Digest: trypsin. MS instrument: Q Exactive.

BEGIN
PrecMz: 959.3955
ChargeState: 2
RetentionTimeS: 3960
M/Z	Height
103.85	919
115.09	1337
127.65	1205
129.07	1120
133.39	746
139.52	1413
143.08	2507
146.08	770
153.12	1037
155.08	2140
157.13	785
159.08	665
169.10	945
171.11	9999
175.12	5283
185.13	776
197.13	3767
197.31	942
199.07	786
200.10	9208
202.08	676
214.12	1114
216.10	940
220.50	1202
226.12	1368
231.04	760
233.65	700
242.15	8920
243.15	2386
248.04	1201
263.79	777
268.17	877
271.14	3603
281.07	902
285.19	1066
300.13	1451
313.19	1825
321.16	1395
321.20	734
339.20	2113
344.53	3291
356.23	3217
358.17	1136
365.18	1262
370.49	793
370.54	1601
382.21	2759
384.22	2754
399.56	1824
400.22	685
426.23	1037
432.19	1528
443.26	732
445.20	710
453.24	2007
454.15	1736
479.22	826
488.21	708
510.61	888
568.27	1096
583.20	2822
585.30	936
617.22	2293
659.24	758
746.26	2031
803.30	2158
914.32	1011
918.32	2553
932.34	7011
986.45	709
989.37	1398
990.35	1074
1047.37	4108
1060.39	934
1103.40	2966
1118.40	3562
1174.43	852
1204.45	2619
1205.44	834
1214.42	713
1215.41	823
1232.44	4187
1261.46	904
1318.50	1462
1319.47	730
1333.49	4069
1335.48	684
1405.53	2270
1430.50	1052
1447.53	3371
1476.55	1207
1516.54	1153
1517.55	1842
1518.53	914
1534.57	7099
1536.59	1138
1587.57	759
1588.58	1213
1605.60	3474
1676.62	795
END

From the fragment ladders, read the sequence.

The precursor, m/z 959.3955 with charge state 2+, has neutral mass 1916.776 Da.

y ions, from the C-terminus, starting at water plus a proton (19.018):
y1 175.12: +156.10 = R
y2 583.20: +408.08 = C(+305.07)
y3 746.26: +163.06 = Y
y4 932.34: +186.08 = W
y5 1047.37: +115.03 = D
y6 1118.40: +71.03 = A
y7 1232.44: +114.04 = N
y8 1333.49: +101.05 = T
y9 1447.53: +114.04 = N
y10 1534.57: +87.04 = S
y11 1605.60: +71.03 = A
y12 1676.62: +71.02 = A
Going from the last y ion to the whole peptide (MH+): 241.16 = possibly K + L/I

b ladder as read from the N-terminus, with a proton (1.007) as the base:
b2 171.11: +170.10 = possibly A + V, or G + L/I
b3 242.15: +71.04 = A
b4 313.19: +71.04 = A
b5 384.22: +71.03 = A
b7 585.30: +201.08 = possibly N + S
b(n) 986.45: +401.15 = a gap of unknown composition

Reading, N- to C-terminus: {170.10}AAASNTNADWYC(gsh)R (unresolved stretches are given as masses).

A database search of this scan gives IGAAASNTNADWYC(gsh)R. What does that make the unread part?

170.10 = IG (calculated 170.106)
The peptide's calculated mass is 1916.778 Da.

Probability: 0.90
Assignments: 115.09 internal AA-CO | 129.07 internal GA | 143.08 internal AA | 159.08 internal AS | 171.11 b2 | 175.12 y1 | 200.10 internal GAA | 202.08 internal SN | 214.12 internal AAA | 216.10 internal NT | 242.15 b3 | 271.14 internal GAAA | 285.19 a4 | 313.19 b4 | 356.23 a5 | 384.22 b5 | 453.24 b6-H2O | 568.27 b7-NH3 | 583.20 y2 | 585.30 b7 | 746.26 y3 | 803.30 y11 2+ | 914.32 y4-H2O | 932.34 y4 | 986.45 b11 | 1047.37 y5 | 1118.40 y6 | 1215.41 y7-NH3 | 1232.44 y7 | 1333.49 y8 | 1430.50 y9-NH3 | 1447.53 y9 | 1517.55 y10-NH3 | 1534.57 y10 | 1588.58 y11-NH3 | 1605.60 y11 | 1676.62 y12